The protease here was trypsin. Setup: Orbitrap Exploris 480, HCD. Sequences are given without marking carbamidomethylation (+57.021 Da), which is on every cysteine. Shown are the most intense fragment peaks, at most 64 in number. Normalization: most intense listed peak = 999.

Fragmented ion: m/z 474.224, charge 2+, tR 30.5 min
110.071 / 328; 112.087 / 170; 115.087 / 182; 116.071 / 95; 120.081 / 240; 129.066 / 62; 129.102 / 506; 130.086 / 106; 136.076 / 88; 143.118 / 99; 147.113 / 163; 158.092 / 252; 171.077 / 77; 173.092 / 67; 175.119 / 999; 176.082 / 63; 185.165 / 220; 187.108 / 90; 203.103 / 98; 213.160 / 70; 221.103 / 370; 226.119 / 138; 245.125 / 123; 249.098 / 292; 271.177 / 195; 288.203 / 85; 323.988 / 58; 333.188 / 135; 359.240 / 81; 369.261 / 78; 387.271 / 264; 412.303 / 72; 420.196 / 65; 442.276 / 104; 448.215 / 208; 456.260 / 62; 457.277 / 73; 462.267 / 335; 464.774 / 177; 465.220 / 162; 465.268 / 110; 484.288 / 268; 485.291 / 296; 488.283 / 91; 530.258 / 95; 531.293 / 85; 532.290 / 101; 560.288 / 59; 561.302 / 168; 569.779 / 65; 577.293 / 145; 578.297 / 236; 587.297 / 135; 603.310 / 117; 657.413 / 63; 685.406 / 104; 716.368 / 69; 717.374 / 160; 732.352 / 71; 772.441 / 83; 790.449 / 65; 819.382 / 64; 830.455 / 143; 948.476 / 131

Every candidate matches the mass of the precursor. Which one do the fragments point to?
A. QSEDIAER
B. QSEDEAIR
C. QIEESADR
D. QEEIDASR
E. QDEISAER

Candidate B, QSEDEAIR. Matched b and y ions by option: 5 for A, 7 for B, 3 for C, 5 for D and 2 for E.

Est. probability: 99%
Ions assigned: 112.087 -> R-NH3 immonium, 158.092 -> y1-NH3, 175.119 -> y1, 271.177 -> y2-NH3, 288.203 -> y2, 359.240 -> y3, 465.220 -> parent-H2O++, 488.283 -> y4, 603.310 -> y5, 732.352 -> y6, 819.382 -> y7